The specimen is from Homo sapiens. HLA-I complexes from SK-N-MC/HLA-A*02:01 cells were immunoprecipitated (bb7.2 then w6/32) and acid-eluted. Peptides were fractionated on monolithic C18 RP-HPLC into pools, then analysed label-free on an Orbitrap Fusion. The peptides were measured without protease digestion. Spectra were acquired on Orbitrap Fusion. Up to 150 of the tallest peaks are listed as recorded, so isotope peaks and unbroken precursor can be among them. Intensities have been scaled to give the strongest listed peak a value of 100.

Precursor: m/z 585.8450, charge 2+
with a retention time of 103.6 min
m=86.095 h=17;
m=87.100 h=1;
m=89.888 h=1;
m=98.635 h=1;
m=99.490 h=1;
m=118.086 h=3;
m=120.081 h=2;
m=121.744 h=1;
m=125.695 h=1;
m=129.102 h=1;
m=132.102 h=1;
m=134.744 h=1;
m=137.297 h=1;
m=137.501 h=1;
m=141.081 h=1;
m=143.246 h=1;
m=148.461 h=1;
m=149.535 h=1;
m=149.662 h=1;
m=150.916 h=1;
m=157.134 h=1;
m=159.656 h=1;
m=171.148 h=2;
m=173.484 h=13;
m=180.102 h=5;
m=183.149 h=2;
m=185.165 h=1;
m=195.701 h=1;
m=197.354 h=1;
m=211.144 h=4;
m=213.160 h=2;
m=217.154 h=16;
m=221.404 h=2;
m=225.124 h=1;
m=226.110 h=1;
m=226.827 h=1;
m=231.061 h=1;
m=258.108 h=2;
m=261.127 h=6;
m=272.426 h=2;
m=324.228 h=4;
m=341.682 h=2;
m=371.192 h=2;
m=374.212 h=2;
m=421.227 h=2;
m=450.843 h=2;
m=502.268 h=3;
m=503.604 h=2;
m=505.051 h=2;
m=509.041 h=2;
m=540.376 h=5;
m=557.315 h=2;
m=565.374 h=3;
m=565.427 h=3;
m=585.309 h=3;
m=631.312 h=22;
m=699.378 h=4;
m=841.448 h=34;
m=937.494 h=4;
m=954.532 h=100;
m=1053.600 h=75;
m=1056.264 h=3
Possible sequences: {"LM(ox)LQEPLLVV": "99%"}
Modified residues: oxidation on M2
Molecular formula: C54H95N11O15S
Precursor mass error: +2.1 ppm
Bonds covered: 7 of 9
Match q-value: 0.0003
Organism: Homo sapiens
Residues whose order the peaks leave open: L1-M2, P6-L7
Annotation: 118.09 = y1 | 217.15 = y2 | 540.38 = y5 | 261.13 = b2 | 374.21 = b3 | 502.27 = b4 | 631.31 = b5 | 841.45 = b7 | 954.53 = b8 | 1053.60 = b9 | 183.15 = internal-PL-28 | 185.17 = internal-LV-28 | 211.14 = internal-PL | 213.16 = internal-LV | 258.11 = internal-QE | 324.23 = internal-PLL | 371.19 = internal-LQE | 86.10 = immonium L/I